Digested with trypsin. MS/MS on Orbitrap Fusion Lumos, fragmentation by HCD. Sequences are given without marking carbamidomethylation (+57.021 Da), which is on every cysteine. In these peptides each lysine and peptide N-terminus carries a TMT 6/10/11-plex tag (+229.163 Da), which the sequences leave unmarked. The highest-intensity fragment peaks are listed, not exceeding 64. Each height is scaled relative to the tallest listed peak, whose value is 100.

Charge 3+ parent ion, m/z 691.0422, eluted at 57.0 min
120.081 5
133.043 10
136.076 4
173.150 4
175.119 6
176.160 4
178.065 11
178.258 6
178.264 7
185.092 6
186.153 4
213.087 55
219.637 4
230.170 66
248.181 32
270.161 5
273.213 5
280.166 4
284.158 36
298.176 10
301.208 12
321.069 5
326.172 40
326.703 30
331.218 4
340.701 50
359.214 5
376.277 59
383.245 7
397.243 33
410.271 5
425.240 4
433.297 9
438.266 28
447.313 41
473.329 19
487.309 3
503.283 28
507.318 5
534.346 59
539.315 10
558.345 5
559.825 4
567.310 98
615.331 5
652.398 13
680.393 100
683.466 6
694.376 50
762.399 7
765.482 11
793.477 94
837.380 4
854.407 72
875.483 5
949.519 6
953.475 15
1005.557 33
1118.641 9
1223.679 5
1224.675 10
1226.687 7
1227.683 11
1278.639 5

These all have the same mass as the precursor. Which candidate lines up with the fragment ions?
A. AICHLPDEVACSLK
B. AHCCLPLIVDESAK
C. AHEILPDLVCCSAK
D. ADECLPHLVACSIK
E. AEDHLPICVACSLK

(C)
Matches among the b and y ions: 2 for A, 6 for B, 20 for C, 2 for D and 4 for E.

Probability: 99%
Explained peaks: 133.043 (imm. C(cam)) | 185.092 (PD-CO internal) | 213.087 (PD internal) | 219.637 (b2++) | 230.170 (cleaved tag) | 273.213 (a1) | 284.158 (b3++) | 301.208 (b1) | 321.069 (CC internal) | 326.172 (LPD internal) | 340.701 (b4++) | 376.277 (y1) | 397.243 (b5++) | 410.271 (a2) | 425.240 (PDLV internal) | 438.266 (b2) | 447.313 (y2) | 503.283 (b7++) | 534.346 (y3) | 539.315 (a3) | 559.825 (b8++) | 567.310 (b3) | 652.398 (a4) | 680.393 (b4) | 694.376 (y4) | 765.482 (a5) | 793.477 (b5) | 837.380 (y5-NH3) | 854.407 (y5) | 953.475 (y6) | 1005.557 (b7) | 1118.641 (b8) | 1278.639 (y9)